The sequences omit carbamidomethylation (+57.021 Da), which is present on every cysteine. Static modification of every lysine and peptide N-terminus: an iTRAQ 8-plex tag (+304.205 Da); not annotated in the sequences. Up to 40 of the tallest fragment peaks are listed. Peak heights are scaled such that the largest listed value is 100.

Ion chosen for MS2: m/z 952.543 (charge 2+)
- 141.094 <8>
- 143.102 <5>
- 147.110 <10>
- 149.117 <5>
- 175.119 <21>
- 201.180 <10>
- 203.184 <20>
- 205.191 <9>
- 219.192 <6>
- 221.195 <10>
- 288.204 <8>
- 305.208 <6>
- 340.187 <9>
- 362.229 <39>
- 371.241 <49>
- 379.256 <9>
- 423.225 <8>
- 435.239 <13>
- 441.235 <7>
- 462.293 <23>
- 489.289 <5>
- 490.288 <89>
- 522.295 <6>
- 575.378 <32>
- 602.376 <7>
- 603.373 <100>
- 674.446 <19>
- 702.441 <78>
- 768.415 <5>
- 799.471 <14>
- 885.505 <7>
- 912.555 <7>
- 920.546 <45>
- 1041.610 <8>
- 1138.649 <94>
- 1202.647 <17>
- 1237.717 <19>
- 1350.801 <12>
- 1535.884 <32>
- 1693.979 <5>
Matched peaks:
| m/z | ion |
|---|---|
| 603.373 | b(3) |
| 490.288 | b(2) |
| 702.441 | b(4) |
| 371.241 | y(3)-CH4SO |
| 920.546 | precursor-CH4SO++ |
| 362.229 | b(1) |
| 575.378 | a(3) |
| 462.293 | a(2) |
| 175.119 | y(1) |
| 1237.717 | y(11)-CH4SO |
| 674.446 | a(4) |
| 1202.647 | y(10) |
| 435.239 | y(3) |
| 1350.801 | y(12)-CH4SO |
| 340.187 | int(PLE) |
| 423.225 | y(7)-H2O++ |
| 1041.610 | b(7) |
| 288.204 | y(2) |
| 441.235 | int(PLET) |
Leading candidate: GQLVPLETVLDM(ox)LR 0.99
Elemental formula: C77[13C]7H146N21[15N]O25S | Explained intensity: 68% | Backbone bonds with an ion: 8 of 13 | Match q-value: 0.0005

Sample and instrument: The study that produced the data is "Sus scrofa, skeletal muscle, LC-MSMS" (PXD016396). The sample was obtained from Sus scrofa domesticus. Sample conditions: run type: fraction series; strain: Duroc x Landrace x Large White crossbred; material: longissimus dorsi skeletal muscle; multiplexed diets: control (1.31% lysine), lysine deficiency (0.83% lysine), lysine rescue, pooled reference; fraction: 10. Peptides were generated by digestion with trypsin. Mass spectrometer: Orbitrap Fusion. Fragmentation method: HCD.